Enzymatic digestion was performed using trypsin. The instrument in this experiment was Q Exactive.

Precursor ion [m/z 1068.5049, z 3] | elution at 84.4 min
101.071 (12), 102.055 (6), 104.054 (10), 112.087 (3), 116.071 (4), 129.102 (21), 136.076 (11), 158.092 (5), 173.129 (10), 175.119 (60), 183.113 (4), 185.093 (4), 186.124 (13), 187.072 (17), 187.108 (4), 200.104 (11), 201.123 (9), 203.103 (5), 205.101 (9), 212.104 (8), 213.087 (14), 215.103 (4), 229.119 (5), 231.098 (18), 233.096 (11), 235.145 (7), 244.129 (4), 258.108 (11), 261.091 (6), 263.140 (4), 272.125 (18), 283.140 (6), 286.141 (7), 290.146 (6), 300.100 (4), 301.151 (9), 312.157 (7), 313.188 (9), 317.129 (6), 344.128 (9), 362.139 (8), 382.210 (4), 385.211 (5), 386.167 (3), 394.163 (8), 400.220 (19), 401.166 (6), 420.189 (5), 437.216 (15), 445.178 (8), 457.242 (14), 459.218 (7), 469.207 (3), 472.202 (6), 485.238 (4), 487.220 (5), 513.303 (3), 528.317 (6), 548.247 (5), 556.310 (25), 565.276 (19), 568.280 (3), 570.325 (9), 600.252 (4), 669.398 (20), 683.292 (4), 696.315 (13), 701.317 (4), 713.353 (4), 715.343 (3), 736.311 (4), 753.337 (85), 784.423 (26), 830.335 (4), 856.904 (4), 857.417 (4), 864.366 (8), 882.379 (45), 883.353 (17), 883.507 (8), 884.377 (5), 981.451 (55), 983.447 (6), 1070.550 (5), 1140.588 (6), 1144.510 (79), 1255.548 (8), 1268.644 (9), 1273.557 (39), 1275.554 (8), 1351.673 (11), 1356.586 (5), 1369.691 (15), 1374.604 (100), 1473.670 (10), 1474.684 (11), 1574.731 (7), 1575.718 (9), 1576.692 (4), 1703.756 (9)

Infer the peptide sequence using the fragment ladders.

The precursor ion at m/z 1068.5049 carries charge 3+, so its neutral mass is 3202.493 Da.

y ladder, read from the C-terminal end, beginning with water plus a proton (19.018):
y1 175.119: +156.101 = R
y2 290.146: +115.027 = D
y3 437.216: +147.070 = F
y4 565.276: +128.060 = Q
y5 696.315: +131.039 = M
y6 753.337: +57.022 = G
y7 882.379: +129.042 = E
y8 981.451: +99.072 = V
y9 1144.510: +163.059 = Y
y10 1273.557: +129.047 = E
y11 1374.604: +101.047 = T
y12 1473.670: +99.066 = V
y13 1574.731: +101.061 = T
y14 1703.756: +129.025 = E
Step from the last y ion to MH+: 1499.74 = an open gap

Take a proton (1.007) as the start and read the b series from the N-terminus:
b? 400.220: +399.213 = an open gap
b? 457.242: +57.022 = G
b? 556.310: +99.068 = V
b? 669.398: +113.088 = L/I
b? 784.423: +115.025 = D
b? 1140.588: +356.165 = an open gap
b? 1268.644: +128.056 = Q
b? 1369.691: +101.047 = T

Between the cleavages of b 1369.691 and y 1703.756, by the precursor mass: 131.06 = M

Partial sequence: <gap 399.213>GVLD<gap 356.165>QTMETVTEYVEGMQFDR. I and L are not distinguished.

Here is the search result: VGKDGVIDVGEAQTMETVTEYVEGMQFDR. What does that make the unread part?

VGKD weighs 399.212, for the gap of 399.213.
VGEA weighs 356.170, for the gap of 356.165.
Whole peptide: calculated 3202.480 Da, measured 3202.493.

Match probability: 99%
Annotation:
y1 175.12
y2 290.15
y3 437.22
y4 565.28
y4^2 283.14
y5 696.32
y6 753.34
y7 882.38
y8 981.45
y9 1144.51
y10 1273.56
y11 1374.60
y12 1473.67
y13 1574.73
y14 1703.76
b4 400.22
b5 457.24
b6 556.31
b7 669.40
b8 784.42
b12 1140.59
b13 1268.64
b14 1369.69
y1-17 158.09
y3-17 420.19
y4-17 548.25
y6-17 736.31
y7-18 864.37
y10-18 1255.55
y11-18 1356.59
b4-18 382.21
a2 129.10
a6 528.32
int(TV-28) 173.13
int(TV-18) 183.11
int(GK) 186.12
int(GE) 187.07
int(DV-28) 187.11
int(AQ) 200.10
int(TV) 201.12
int(ET-28) 203.10
int(TM-28) 205.10
int(ET-18) 213.09
int(DV) 215.10
int(ID) 229.12
int(ET) 231.10
int(TM) 233.10
int(YV-28) 235.15
int(KD) 244.13
int(GEA) 258.11
int(ME) 261.09
int(YV) 263.14
int(DGV) 272.13
int(VGE) 286.14
int(GKD) 301.15
int(GMQ) 317.13
int(TME-18) 344.13
int(TME) 362.14
int(DGVI) 385.21
int(GEAQ) 386.17
int(TEY) 394.16
int(DVGE) 401.17
immonium Q 101.07
immonium E 102.06
immonium M 104.05
immonium R-17 112.09
immonium Y 136.08
y12 13C 1474.68